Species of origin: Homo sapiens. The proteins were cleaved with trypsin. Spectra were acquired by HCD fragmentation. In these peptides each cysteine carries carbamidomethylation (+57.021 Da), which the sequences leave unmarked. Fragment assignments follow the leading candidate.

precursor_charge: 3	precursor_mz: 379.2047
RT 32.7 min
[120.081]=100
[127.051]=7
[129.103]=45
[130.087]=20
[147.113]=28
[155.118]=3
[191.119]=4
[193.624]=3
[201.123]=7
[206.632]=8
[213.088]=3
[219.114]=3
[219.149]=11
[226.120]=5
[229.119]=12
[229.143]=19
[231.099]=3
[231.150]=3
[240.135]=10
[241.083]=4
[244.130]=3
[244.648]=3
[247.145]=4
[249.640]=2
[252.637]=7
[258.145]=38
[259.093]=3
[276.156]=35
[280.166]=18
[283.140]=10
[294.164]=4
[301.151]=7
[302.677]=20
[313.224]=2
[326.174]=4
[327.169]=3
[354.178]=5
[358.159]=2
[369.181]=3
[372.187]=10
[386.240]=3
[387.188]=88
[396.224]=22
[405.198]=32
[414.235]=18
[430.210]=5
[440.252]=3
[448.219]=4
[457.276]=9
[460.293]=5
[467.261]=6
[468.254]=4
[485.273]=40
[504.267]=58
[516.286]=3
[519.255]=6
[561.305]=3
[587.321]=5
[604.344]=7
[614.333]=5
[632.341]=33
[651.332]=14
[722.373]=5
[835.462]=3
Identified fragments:
- y1 +K, 147.113
- y2 +E, 276.156
- y3 +E, 405.198
- y4 +V, 504.267
- y4 2+, 252.637
- y5 +F, 651.332
- y5 2+, 326.174
- y6 +A, 722.373
- y7 +L, 835.462
- b3 +GDK, 301.151
- b4 +L, 414.235
- b5 +A, 485.273
- b6 +F, 632.341
- y1-H2O, 129.103
- y1-NH3, 130.087
- y2-H2O, 258.145
- y3-H2O, 387.188
- b3-H2O, 283.140
- b4-H2O, 396.224
- b5-H2O, 467.261
- b6-H2O, 614.333
- a4, 386.240
- a5, 457.276
- a6, 604.344
- internal-AF-CO, 191.119
- internal-VE-CO, 201.123
- internal-AF, 219.114
- internal-FV-CO, 219.149
- internal-VE, 229.119
- internal-EE-CO, 231.099
- internal-EE-H2O, 241.083
- internal-DK, 244.130
- internal-FV, 247.145
- internal-EE, 259.093
- internal-KLA, 313.224
- internal-VEE, 358.159
- internal-KLAF, 460.293
- immonium F, 120.081
Best match: GDKLAFVEEK
Reliability: secure, 99%
PTMs: none
Elemental formula: C51H82N12O17
Calculated mass: 1134.5921 Da
Backbone bonds with an ion: 7 of 9
Protein match: Sentrin-specific protease 8 (SENP8, Q96LD8)
Neutral mass: 1134.592 Da